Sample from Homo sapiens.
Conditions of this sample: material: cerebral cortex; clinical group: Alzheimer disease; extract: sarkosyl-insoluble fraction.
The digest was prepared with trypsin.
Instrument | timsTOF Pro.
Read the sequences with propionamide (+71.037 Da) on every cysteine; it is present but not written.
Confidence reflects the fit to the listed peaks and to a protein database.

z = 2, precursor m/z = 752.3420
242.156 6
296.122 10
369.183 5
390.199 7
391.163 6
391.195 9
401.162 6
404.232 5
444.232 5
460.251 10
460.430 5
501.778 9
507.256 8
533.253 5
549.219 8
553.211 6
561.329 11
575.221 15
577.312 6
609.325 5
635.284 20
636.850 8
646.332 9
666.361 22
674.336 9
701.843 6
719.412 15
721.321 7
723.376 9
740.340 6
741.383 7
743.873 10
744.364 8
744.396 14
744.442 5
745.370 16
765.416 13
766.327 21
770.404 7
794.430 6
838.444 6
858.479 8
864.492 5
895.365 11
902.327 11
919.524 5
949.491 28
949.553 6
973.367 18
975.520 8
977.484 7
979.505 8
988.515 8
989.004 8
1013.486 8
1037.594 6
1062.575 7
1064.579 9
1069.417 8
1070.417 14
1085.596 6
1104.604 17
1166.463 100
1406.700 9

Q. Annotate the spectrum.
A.
ion	m/z
y3 +NEK	390.199
y5 +AC	635.284
y6 +M	766.327
y7 +E	895.365
y8 +C	1069.417
y9 +P	1166.463
y9-17^2+	575.221
b6-17	721.321

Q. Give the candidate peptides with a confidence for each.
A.
#1 (-17.03)-QLLPCEMACNEK, 99%

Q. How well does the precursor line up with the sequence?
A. Since the calculated m/z is 752.3357, the error works out to +8.4 ppm.

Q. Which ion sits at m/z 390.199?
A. The ion y3 accounts for m/z 390.199: the last 3 residues (NEK), charge 1+.

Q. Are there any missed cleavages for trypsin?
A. No missed cleavages.

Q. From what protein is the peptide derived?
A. N-acetylneuraminate-9-phosphate synthase (NANS, Q9NR45), residues 279 to 290.